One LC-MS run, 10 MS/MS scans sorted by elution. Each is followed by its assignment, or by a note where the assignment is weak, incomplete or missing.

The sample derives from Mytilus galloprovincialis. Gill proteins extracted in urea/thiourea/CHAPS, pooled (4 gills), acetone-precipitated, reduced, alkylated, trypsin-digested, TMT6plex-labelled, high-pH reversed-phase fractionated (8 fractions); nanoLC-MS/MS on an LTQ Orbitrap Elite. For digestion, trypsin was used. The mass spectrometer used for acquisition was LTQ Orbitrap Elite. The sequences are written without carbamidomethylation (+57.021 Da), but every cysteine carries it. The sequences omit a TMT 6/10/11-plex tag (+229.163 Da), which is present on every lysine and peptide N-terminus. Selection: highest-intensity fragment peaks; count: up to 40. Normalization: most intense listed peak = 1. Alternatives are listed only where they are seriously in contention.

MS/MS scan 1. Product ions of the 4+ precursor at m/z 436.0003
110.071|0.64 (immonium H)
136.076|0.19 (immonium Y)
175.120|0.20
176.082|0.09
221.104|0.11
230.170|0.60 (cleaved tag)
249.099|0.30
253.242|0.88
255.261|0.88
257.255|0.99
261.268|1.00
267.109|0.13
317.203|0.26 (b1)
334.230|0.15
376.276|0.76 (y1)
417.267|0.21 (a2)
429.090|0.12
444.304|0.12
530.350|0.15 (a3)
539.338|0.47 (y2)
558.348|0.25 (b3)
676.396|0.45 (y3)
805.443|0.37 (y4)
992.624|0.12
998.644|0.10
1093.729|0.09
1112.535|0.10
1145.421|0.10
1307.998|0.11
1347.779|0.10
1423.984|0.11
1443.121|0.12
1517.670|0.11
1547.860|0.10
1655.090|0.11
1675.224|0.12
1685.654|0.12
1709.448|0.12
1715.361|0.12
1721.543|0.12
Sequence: SQIIQHEHYK (very likely)
Monoisotopic mass: 1739.9724 Da; Error: -0.2 ppm; Bonds covered: 6 of 9; Source protein: Titin (MGAL_10B059352, A0A8B6G044); Residues: 287-296; Organism: Mytilus galloprovincialis

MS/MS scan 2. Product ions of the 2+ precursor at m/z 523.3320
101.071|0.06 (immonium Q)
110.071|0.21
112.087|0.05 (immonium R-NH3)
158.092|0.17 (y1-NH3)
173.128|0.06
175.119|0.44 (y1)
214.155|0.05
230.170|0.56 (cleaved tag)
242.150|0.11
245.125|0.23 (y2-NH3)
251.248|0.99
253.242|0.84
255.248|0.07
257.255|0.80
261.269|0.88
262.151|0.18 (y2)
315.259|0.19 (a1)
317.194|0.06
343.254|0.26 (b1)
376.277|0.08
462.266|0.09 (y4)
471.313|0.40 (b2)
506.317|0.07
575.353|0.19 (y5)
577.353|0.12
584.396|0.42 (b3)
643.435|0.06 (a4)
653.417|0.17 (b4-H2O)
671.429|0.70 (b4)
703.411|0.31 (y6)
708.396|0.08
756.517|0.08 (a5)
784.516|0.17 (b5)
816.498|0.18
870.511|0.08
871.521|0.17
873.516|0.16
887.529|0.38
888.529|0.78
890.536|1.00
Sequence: LQLSISR (very likely)
Monoisotopic mass: 1044.6494 Da; Error: +0.0 ppm; Bonds covered: 6 of 6; Source protein: Cilia- and flagella-associated protein 161 (MGAL_10B009340, A0A8B6F3H7); Residues: 54-60; Organism: Mytilus galloprovincialis

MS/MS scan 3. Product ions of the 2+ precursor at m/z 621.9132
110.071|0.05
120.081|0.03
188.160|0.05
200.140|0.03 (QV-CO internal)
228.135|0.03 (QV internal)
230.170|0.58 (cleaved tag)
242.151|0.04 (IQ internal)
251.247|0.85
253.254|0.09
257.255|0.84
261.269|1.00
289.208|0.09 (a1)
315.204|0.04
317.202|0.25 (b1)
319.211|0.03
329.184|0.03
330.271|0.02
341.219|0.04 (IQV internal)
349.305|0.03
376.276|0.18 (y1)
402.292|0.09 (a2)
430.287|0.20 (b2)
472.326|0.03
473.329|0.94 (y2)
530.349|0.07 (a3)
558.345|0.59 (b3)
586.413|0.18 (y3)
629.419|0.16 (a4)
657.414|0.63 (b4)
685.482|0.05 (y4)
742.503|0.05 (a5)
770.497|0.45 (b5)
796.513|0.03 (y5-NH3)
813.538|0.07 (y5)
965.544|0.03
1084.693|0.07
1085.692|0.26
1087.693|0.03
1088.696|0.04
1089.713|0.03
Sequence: SIQVIPK (very likely)
Monoisotopic mass: 1241.8113 Da; Error: +0.4 ppm; Bonds covered: 6 of 6; Source protein: Papilin (MGAL_10B083618, A0A8B6GNB5); Residues: 227-233; Organism: Mytilus galloprovincialis

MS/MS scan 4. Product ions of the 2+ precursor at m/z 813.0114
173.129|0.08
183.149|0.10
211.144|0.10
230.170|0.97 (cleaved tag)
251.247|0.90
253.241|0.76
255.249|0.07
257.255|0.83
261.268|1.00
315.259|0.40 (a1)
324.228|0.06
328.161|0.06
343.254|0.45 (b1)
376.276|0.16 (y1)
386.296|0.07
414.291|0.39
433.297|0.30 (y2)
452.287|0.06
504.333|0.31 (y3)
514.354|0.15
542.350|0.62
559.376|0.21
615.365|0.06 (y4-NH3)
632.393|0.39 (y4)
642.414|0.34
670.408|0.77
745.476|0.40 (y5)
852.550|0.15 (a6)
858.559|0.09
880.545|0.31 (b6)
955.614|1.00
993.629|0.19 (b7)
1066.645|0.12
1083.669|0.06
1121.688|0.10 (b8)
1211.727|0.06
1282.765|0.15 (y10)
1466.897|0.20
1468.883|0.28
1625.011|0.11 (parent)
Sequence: LTSLHVIQAGK (toss-up) / LTSLHIVQAGK (long shot)
The peaks leave doubt about the order of one residue pair.

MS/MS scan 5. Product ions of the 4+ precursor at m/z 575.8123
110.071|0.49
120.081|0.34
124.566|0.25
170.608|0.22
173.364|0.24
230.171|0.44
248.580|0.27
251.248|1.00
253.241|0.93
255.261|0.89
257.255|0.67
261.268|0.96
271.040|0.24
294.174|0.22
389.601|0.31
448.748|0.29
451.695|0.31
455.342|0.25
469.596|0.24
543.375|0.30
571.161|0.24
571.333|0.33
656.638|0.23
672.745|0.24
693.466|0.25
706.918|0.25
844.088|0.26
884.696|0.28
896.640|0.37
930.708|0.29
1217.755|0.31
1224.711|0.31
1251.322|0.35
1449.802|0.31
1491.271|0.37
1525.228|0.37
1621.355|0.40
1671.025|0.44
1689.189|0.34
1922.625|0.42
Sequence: no reliable match

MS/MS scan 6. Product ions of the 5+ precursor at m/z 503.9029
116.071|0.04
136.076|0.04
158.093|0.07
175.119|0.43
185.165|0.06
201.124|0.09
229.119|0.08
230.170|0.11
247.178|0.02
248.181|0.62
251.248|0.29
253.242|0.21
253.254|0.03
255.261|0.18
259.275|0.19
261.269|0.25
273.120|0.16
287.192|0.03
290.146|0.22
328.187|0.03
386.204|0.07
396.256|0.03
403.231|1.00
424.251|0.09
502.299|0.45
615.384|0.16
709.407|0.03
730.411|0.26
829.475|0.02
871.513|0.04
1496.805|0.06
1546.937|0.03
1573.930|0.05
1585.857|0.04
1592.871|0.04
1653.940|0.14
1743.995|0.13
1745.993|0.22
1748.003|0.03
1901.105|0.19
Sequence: no reliable match

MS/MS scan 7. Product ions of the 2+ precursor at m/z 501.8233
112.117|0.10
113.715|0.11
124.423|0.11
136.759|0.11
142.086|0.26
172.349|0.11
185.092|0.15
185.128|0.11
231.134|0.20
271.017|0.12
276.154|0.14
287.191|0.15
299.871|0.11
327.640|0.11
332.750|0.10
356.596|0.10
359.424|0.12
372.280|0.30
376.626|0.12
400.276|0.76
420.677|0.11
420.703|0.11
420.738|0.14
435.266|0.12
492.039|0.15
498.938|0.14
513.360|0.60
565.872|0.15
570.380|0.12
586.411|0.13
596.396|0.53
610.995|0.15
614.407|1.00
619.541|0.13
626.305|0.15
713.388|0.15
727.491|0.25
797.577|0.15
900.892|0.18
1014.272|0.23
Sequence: no confident match

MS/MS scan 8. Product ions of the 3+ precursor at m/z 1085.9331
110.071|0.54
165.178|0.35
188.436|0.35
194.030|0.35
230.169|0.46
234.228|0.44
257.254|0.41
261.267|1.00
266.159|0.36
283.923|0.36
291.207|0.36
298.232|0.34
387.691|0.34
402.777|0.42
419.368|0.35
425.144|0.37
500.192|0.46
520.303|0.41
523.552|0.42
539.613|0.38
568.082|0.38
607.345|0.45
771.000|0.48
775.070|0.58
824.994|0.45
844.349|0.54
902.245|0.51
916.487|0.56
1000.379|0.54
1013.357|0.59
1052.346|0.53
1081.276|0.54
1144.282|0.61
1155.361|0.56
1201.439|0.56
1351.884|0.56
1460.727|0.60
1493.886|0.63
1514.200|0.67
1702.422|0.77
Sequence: no peptide assigned

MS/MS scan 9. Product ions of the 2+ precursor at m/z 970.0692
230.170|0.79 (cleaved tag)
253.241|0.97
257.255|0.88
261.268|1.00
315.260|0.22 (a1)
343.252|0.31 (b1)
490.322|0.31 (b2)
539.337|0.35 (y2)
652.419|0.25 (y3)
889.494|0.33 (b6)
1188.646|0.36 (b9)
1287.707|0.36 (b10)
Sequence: LFLNGDLEGVLYK (near certain)
Monoisotopic mass: 1938.1232 Da; Error: +0.3 ppm; Bonds covered: 6 of 12; Source protein: Endoplasmic reticulum resident protein 29 (MGAL_10B002933, A0A8B6FHR2); Residues: 111-123; Organism: Mytilus galloprovincialis

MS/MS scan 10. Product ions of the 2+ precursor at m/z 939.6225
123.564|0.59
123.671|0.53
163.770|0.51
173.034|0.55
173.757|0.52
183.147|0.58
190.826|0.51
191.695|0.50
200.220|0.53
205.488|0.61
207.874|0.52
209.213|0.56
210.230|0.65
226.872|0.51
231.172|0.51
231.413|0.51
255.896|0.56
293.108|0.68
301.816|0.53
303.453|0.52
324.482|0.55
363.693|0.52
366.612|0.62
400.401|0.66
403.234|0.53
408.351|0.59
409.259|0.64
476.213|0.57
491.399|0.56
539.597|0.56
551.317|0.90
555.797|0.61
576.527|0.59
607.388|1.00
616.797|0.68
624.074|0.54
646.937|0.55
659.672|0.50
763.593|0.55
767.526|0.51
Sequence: no peptide assigned